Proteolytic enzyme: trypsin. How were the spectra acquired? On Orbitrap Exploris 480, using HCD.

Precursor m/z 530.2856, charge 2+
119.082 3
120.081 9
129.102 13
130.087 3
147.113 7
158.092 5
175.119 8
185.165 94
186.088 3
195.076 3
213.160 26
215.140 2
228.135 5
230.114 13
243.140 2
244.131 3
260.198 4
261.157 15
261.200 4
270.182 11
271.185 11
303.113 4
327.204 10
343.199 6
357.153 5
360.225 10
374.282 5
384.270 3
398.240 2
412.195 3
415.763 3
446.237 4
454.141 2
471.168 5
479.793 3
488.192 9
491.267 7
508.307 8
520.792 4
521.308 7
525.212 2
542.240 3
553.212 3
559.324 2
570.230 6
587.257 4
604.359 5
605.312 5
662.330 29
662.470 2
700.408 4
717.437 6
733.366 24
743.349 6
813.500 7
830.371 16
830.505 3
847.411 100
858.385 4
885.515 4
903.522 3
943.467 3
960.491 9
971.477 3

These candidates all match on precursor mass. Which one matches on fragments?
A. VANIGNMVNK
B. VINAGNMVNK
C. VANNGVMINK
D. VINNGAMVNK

It's B: VINAGNMVNK.

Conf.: 99%
Interpreted peaks: y8 (847.41) | a2 (185.17) | y6 (662.33) | b2 (213.16) | y7 (733.37) | y2 (261.16) | y1-H2O (129.10) | b3 (327.20) | y3 (360.23) | y9 (960.49) | y1 (147.11) | y4 (491.27) | y3-NH3 (343.20) | y5 (605.31) | internal NA-CO (158.09) | internal IN (228.14) | internal NAGN (357.15) | internal GNM (303.11) | internal NA (186.09) | y9-NH3 (943.47) | y2-NH3 (244.13) | y1-NH3 (130.09) | b4 (398.24)